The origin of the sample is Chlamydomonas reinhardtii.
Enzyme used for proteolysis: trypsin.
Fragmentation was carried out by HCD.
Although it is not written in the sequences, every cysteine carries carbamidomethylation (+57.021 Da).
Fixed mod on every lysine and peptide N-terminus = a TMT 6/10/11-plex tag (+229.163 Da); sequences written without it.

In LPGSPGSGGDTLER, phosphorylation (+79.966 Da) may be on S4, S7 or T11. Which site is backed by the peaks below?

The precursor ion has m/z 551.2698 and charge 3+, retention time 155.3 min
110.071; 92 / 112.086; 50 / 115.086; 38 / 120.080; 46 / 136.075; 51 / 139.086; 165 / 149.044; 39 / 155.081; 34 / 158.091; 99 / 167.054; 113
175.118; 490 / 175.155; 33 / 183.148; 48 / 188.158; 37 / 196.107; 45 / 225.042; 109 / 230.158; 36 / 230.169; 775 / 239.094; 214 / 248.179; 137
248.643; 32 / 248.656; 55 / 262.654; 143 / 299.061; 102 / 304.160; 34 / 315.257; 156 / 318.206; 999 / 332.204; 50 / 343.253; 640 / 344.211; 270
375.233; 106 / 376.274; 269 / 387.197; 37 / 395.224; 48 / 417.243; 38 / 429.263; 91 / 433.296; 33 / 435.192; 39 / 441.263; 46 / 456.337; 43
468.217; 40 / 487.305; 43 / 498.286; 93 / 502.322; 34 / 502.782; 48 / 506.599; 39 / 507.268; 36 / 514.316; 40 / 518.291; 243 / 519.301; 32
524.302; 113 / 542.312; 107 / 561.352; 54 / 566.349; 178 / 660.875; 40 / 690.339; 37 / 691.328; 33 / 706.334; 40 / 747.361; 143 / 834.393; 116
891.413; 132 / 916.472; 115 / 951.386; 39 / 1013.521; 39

The modification is located at S4, i.e. LPGS(+79.97)PGSGGDTLER. S4, not S7, is consistent with y8 at 834.393 and y9 at 891.413. ion(s): y4 at 518.291, y7 at 747.361 and y9 at 891.413 | fits: S4 | does not fit: T11.

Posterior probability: 0.99
Peak assignments: 175.118 is y1, 304.160 is y2, 417.243 is y3, 518.291 is y4, 690.339 is y6, 747.361 is y7, 834.393 is y8, 891.413 is y9, 343.253 is b1, 158.091 is y1-NH3, 566.349 is b4-H3PO4, 315.257 is a1, 112.086 is immonium R-NH3, 230.169 is whole tag